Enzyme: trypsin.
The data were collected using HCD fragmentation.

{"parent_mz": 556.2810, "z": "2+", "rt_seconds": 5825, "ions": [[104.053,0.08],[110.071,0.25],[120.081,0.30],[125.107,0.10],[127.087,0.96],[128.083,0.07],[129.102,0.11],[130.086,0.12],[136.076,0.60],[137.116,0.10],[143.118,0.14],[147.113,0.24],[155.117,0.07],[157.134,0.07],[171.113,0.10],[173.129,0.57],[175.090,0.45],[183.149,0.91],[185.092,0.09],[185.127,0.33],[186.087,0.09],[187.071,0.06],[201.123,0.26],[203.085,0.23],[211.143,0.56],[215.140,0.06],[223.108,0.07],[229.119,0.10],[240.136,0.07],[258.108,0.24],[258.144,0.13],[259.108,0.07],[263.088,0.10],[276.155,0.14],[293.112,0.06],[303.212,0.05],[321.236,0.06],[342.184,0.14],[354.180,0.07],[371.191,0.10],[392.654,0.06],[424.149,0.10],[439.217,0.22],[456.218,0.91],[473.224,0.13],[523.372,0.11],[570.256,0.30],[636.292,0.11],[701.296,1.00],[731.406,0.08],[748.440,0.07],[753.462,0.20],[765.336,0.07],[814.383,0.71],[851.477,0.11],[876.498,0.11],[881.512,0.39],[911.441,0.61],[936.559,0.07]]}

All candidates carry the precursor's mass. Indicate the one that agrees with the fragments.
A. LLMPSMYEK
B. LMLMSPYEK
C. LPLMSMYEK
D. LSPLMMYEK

Choice D, LSPLMMYEK. b and y ions that find a matching peak: 4 for A, 3 for B, 5 for C and 9 for D.

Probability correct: 99%
Fragment matches:
immonium M	104.053
y1-H2O	129.102
y1-NH3	130.086
immonium Y	136.076
y1	147.113
a2	173.129
int(PL-CO)	183.149
int(SP)	185.092
b2	201.123
int(PL)	211.143
y2-H2O	258.144
int(MM)	263.088
y2	276.155
int(YE)	293.112
int(PLM)	342.184
int(MYE)	424.149
y3	439.217
y7^2	456.218
int(PLMM)	473.224
y4	570.256
y5	701.296
y6	814.383
y7	911.441